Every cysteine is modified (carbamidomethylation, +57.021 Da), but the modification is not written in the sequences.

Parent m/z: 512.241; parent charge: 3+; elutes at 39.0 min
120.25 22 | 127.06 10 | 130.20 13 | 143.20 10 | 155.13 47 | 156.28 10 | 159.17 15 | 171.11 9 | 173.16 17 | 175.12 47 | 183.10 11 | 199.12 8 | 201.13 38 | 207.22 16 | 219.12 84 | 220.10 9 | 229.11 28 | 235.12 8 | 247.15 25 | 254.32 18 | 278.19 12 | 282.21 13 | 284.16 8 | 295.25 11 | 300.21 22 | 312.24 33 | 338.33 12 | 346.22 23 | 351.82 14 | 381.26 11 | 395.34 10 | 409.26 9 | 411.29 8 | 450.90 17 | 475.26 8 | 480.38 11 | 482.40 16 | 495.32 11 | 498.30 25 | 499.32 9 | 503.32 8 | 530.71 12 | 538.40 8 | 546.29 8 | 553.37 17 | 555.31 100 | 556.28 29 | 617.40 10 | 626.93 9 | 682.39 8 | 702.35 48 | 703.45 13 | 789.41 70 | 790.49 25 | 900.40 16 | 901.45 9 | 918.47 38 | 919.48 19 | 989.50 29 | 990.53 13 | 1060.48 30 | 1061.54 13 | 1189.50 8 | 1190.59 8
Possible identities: {"M(+15.99)VVEAAESFGWHR": "99%"}
PTMs: oxidation on M1
Calculated mass: 1533.7034 Da
Bond coverage: 11 of 12
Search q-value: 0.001
Precursor neutral mass: 1533.701 Da
Annotated peaks: 120.25 F immonium, 159.17 W immonium, 175.12 y1, 219.12 a2, 229.11 b2-H2O, 247.15 b2, 278.19 y4++, 300.21 b6-H2O++, 312.24 y2, 346.22 b3, 351.82 y5++, 395.34 y6++, 450.90 y7-H2O++, 475.26 b4, 495.32 y8++, 498.30 y3, 499.32 y3 13C, 530.71 y9++, 546.29 b5, 555.31 y4, 556.28 y4 13C, 617.40 b6, 702.35 y5, 703.45 y5 13C, 789.41 y6, 790.49 y6 13C, 900.40 y7-H2O, 901.45 y7-H2O 13C, 918.47 y7, 919.48 y7 13C, 989.50 y8, 990.53 y8 13C, 1060.48 y9, 1061.54 y9 13C, 1189.50 y10

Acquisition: Digest: trypsin. MS instrument: Orbitrap Fusion | fragmentation: HCD. Fragment masses are of low resolution, good to about 0.5 m/z.